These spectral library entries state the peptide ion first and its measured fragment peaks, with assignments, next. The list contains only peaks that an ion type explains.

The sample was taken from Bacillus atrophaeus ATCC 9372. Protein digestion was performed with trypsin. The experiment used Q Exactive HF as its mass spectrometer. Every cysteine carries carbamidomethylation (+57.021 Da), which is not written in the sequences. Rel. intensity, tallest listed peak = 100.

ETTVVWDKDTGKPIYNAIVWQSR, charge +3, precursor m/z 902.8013
mass_to_charge 1360.674; relInt 14.3; id b12
mass_to_charge 1346.721; relInt 100.0; id y11
mass_to_charge 1342.669; relInt 5.0; id b12-H2O
mass_to_charge 1249.655; relInt 17.0; id y10
mass_to_charge 1238.639; relInt 7.0; id y21^2
mass_to_charge 1188.128; relInt 6.7; id y20^2
mass_to_charge 1138.594; relInt 47.3; id y19^2
mass_to_charge 1136.583; relInt 68.5; id y9
mass_to_charge 1130.076; relInt 5.8; id y19-NH3^2
mass_to_charge 1089.059; relInt 49.3; id y18^2
mass_to_charge 1074.501; relInt 10.7; id b9
mass_to_charge 996.021; relInt 20.4; id y17^2
mass_to_charge 973.518; relInt 50.4; id y8
mass_to_charge 938.505; relInt 18.4; id y16^2
mass_to_charge 897.127; relInt 18.4; id prec-NH3^3
mass_to_charge 896.792; relInt 10.0; id prec-H2O^3
mass_to_charge 859.476; relInt 32.7; id y7
mass_to_charge 817.443; relInt 6.8; id y14^2 13C
mass_to_charge 816.945; relInt 5.8; id y14^2
mass_to_charge 788.441; relInt 52.8; id y6
mass_to_charge 729.364; relInt 4.6; id b13^2
mass_to_charge 698.344; relInt 5.4; id b6-H2O
mass_to_charge 675.357; relInt 52.8; id y5
mass_to_charge 673.861; relInt 22.2; id y11^2
mass_to_charge 576.288; relInt 35.0; id y4
mass_to_charge 530.286; relInt 20.1; id b5
mass_to_charge 512.268; relInt 15.9; id b5-H2O
mass_to_charge 431.213; relInt 28.8; id b4
mass_to_charge 413.202; relInt 55.8; id b4-H2O
mass_to_charge 403.216; relInt 10.3; id a4
mass_to_charge 390.209; relInt 7.9; id y3
mass_to_charge 374.205; relInt 5.1; id int(PIY)
mass_to_charge 332.145; relInt 20.5; id b3
mass_to_charge 314.133; relInt 44.6; id b3-H2O
mass_to_charge 278.113; relInt 8.3; id int(YN)
mass_to_charge 262.149; relInt 4.9; id y2
mass_to_charge 231.097; relInt 7.0; id b2
mass_to_charge 213.086; relInt 9.9; id b2-H2O
mass_to_charge 211.144; relInt 13.2; id int(PI)
mass_to_charge 203.102; relInt 5.9; id a2
mass_to_charge 201.123; relInt 8.0; id int(TV)
mass_to_charge 186.123; relInt 5.8; id int(GK)
Chance of being right: 99%

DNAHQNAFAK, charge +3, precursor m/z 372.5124
mass_to_charge 678.359; relInt 21.4; id y6
mass_to_charge 661.323; relInt 19.5; id y6-NH3
mass_to_charge 443.726; relInt 24.0; id y8^2
mass_to_charge 436.255; relInt 16.3; id y4
mass_to_charge 408.211; relInt 36.9; id y7^2
mass_to_charge 365.216; relInt 51.9; id y3
mass_to_charge 230.076; relInt 16.1; id b2
mass_to_charge 218.150; relInt 92.8; id y2
mass_to_charge 200.138; relInt 14.3; id y2-H2O
mass_to_charge 147.113; relInt 100.0; id y1
mass_to_charge 130.086; relInt 52.3; id y1-NH3
mass_to_charge 129.102; relInt 87.1; id y1-H2O
mass_to_charge 120.081; relInt 89.3; id immonium F
mass_to_charge 110.072; relInt 32.3; id immonium H
mass_to_charge 88.040; relInt 94.7; id a1
mass_to_charge 87.056; relInt 14.1; id immonium N
mass_to_charge 84.081; relInt 69.6; id immonium K-NH3
mass_to_charge 84.045; relInt 13.6; id immonium Q-NH3
Chance of being right: 99%

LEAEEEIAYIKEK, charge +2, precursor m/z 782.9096
mass_to_charge 1322.682; relInt 59.1; id y11
mass_to_charge 1251.651; relInt 31.6; id y10
mass_to_charge 1122.605; relInt 50.1; id y9
mass_to_charge 1105.585; relInt 9.5; id y9-NH3
mass_to_charge 993.557; relInt 36.7; id y8
mass_to_charge 864.517; relInt 36.0; id y7
mass_to_charge 751.437; relInt 51.7; id y6
mass_to_charge 726.360; relInt 8.9; id y12^2
mass_to_charge 701.294; relInt 9.9; id b6
mass_to_charge 683.278; relInt 7.9; id b6-H2O
mass_to_charge 680.393; relInt 33.4; id y5
mass_to_charge 661.849; relInt 39.2; id y11^2
mass_to_charge 572.256; relInt 9.7; id b5
mass_to_charge 552.797; relInt 6.7; id y9-H2O^2
mass_to_charge 517.332; relInt 26.6; id y4
mass_to_charge 459.168; relInt 9.6; id int(EAEE)
mass_to_charge 443.212; relInt 13.2; id b4
mass_to_charge 425.200; relInt 6.8; id b4-H2O
mass_to_charge 404.250; relInt 39.1; id y3
mass_to_charge 388.135; relInt 7.9; id int(EEE)
mass_to_charge 372.175; relInt 8.5; id int(EEI)
mass_to_charge 354.163; relInt 7.2; id int(EEI-H2O)
mass_to_charge 330.127; relInt 20.6; id int(EAE)
mass_to_charge 314.170; relInt 27.9; id b3
mass_to_charge 276.155; relInt 14.6; id y2
mass_to_charge 259.091; relInt 14.0; id int(EE)
mass_to_charge 258.145; relInt 10.6; id y2-H2O
mass_to_charge 243.133; relInt 100.0; id b2
mass_to_charge 215.139; relInt 80.9; id a2
mass_to_charge 201.086; relInt 28.5; id int(EA)
mass_to_charge 173.092; relInt 14.9; id int(EA-CO)
mass_to_charge 147.112; relInt 13.2; id y1
mass_to_charge 129.102; relInt 22.7; id y1-H2O
Chance of being right: 99%

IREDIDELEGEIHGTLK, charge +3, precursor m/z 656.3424
mass_to_charge 1170.551; relInt 8.4; id b10
mass_to_charge 984.504; relInt 46.2; id b8
mass_to_charge 983.519; relInt 34.5; id y9
mass_to_charge 965.496; relInt 12.7; id y9-H2O
mass_to_charge 871.414; relInt 100.0; id b7
mass_to_charge 854.474; relInt 50.8; id y8
mass_to_charge 845.906; relInt 7.1; id b15-NH3^2
mass_to_charge 843.418; relInt 11.8; id a7
mass_to_charge 742.375; relInt 48.4; id b6
mass_to_charge 727.369; relInt 7.1; id y13^2
mass_to_charge 668.406; relInt 10.9; id y6
mass_to_charge 627.345; relInt 14.2; id b5
mass_to_charge 555.325; relInt 23.8; id y5
mass_to_charge 514.260; relInt 17.8; id b4
mass_to_charge 436.213; relInt 7.1; id b7^2
mass_to_charge 427.741; relInt 7.5; id y8^2
mass_to_charge 418.267; relInt 17.2; id y4
mass_to_charge 371.692; relInt 8.0; id b6^2
mass_to_charge 215.139; relInt 7.6; id int(TL)
mass_to_charge 159.077; relInt 7.8; id int(GT)
mass_to_charge 147.113; relInt 17.5; id y1
Chance of being right: 99%